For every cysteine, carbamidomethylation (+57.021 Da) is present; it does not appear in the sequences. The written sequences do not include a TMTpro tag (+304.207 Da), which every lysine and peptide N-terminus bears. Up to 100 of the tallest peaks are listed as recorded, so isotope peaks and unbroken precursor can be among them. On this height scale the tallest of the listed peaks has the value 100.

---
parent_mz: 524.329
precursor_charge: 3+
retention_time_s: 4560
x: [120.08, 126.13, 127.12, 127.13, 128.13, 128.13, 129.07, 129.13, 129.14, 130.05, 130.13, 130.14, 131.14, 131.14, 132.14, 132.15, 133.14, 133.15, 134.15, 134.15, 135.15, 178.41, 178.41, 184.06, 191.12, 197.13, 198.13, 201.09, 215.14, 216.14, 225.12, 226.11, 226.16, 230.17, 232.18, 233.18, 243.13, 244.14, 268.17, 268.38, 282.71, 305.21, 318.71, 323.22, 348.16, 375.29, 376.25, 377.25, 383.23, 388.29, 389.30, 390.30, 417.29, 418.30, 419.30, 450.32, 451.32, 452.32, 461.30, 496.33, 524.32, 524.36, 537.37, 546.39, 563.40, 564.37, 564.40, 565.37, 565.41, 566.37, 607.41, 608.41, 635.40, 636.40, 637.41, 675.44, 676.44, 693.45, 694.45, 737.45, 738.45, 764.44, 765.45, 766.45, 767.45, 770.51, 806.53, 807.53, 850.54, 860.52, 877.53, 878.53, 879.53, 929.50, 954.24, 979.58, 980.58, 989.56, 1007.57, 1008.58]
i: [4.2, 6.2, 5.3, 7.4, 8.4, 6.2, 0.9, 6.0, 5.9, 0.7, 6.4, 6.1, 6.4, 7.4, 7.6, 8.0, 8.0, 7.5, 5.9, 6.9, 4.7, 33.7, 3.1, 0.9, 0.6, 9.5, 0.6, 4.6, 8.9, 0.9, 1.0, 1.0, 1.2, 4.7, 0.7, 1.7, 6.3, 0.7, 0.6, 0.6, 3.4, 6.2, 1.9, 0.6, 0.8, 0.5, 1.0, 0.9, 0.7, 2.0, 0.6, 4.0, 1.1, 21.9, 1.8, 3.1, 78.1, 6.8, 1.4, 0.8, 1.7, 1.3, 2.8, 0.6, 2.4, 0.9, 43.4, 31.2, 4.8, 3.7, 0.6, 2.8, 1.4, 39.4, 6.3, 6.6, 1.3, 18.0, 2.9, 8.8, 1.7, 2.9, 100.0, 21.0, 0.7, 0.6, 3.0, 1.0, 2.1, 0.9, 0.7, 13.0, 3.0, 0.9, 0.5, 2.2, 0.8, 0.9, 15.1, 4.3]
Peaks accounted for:
451.32,y1 +K
226.16,y1++
564.40,y2 +I
282.71,y2++
693.45,y3 +E
806.53,y4 +L
418.30,b1 +L
565.37,b2 +F
636.40,b3 +A
765.45,b4 +E
878.53,b5 +L
1007.57,b6 +E
546.39,y2-H2O
675.44,y3-H2O
860.52,b5-H2O
989.56,b6-H2O
390.30,a1
537.37,a2
608.41,a3
737.45,a4
850.54,a5
979.58,a6
201.09,int(AE)
215.14,int(EL-CO)
225.12,int(EL-H2O)
243.13,int(EL)
348.16,int(FAE)
120.08,imm(F)
305.21,whole tag
126.13,reporter ion
127.12,reporter ion
127.13,reporter ion
128.13,reporter ion
128.13,reporter ion
129.13,reporter ion
129.14,reporter ion
130.13,reporter ion
130.14,reporter ion
131.14,reporter ion
131.14,reporter ion
132.14,reporter ion
132.15,reporter ion
133.14,reporter ion
133.15,reporter ion
134.15,reporter ion
134.15,reporter ion
135.15,reporter ion
216.14,int(EL-CO) isotope
244.14,int(EL) isotope
419.30,b1 isotope
452.32,y1 isotope
565.41,y2 isotope
566.37,b2 isotope
637.41,b3 isotope
676.44,y3-H2O isotope
694.45,y3 isotope
738.45,a4 isotope
766.45,b4 isotope
767.45,b4 2nd isotope
807.53,y4 isotope
879.53,b5 isotope
980.58,a6 isotope
1008.58,b6 isotope
Best match: LFAELEIK - near certain
Mods: only the fixed ones; Calculated monoisotopic mass: 1569.9627 Da; Bonds covered: 7 of 7; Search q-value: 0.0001; Protein: DnaJ homolog subfamily C member 8 (DNAJC8, O75937); Taxon: Homo sapiens; Observed mass: 1569.965 Da

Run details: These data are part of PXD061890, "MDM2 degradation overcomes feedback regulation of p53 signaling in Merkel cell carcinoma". Source species: Homo sapiens. The peptides come from proteins digested with trypsin. The fragmentation method was HCD, and the measurements were made on Orbitrap Fusion Lumos.